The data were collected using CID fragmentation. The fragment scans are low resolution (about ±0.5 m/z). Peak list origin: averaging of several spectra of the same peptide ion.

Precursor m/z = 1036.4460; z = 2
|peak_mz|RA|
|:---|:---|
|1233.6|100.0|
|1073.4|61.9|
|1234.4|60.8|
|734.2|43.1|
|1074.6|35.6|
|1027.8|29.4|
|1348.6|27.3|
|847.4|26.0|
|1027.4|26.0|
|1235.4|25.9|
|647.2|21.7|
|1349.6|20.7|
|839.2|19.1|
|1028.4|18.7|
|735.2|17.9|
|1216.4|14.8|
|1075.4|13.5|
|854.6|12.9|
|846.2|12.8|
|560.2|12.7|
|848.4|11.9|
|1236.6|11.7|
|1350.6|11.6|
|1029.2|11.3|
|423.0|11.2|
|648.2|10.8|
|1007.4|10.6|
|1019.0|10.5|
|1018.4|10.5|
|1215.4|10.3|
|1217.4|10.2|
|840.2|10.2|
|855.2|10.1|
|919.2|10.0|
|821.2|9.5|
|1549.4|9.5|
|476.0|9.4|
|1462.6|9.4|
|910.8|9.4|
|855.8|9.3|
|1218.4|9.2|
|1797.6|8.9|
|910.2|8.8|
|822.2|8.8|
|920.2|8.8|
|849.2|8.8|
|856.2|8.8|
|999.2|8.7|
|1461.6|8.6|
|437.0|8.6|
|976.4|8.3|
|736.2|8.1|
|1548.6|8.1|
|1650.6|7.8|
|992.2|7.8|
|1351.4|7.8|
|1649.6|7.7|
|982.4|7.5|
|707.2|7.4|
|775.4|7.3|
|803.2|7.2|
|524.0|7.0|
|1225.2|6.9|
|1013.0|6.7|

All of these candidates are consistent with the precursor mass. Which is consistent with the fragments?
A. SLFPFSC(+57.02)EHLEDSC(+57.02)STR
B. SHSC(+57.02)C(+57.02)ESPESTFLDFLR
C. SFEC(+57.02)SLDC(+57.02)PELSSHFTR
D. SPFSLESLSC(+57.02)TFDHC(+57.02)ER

Choose C, SFEC(+57.02)SLDC(+57.02)PELSSHFTR. Per candidate, the matched b and y ions number 8 for A, 2 for B, 18 for C and 0 for D.

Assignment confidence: almost certain
Ions assigned: y3 at 423.0, b4 at 524.0, y4 at 560.2, y5 at 647.2, y5 isotope at 648.2, b6-NH3 at 707.2, y6 at 734.2, y6 isotope at 735.2, b7-H2O at 821.2, b7 at 839.2, b7 isotope at 840.2, y7 at 847.4, y7 isotope at 848.4, y15++ at 919.2, y8 at 976.4, b8 at 999.2, precursor-H2O++ at 1027.4, y9 at 1073.4, y9 isotope at 1074.6, y10-H2O at 1215.4, y10-NH3 at 1216.4, y10-NH3 isotope at 1217.4, b10 at 1225.2, y10 at 1233.6, y10 isotope at 1234.4, y11 at 1348.6, y11 isotope at 1349.6, y12 at 1461.6, y12 isotope at 1462.6, y13 at 1548.6, y13 isotope at 1549.4, b14 at 1649.6, b14 isotope at 1650.6